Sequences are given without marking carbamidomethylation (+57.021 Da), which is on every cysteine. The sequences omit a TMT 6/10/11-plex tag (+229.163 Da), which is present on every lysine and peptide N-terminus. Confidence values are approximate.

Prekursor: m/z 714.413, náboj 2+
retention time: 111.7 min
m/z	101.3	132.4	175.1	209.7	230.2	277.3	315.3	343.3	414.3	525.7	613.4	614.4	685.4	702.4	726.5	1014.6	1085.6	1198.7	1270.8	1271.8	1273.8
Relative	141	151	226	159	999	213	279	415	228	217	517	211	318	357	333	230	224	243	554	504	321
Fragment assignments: 175.1 -> y1; 315.3 -> a1; 343.3 -> b1; 414.3 -> b2; 613.4 -> b4; 614.4 -> b4+i; 685.4 -> y7-NH3; 702.4 -> y7; 726.5 -> b5; 1014.6 -> y10; 1085.6 -> y11
Top hit: LAAQLPASSQGR - fairly confident, 90%
Explained intensity: 49% | Taxon: Mus musculus | Stretches of unproven order: A3-Q4, P6-G11

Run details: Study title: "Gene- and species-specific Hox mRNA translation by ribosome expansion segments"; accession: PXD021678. The sample was taken from Mus musculus. Recorded for this sample: strain: FVB; material: embryo lysate; time: embryonic day 11.5; extract: 4xS1m aptamer RNA pulldown, RNase A eluate. Proteins were cut into peptides with trypsin. Setup: LTQ Orbitrap Elite, HCD. Fragments were measured at unit resolution, so match them within 0.5 m/z.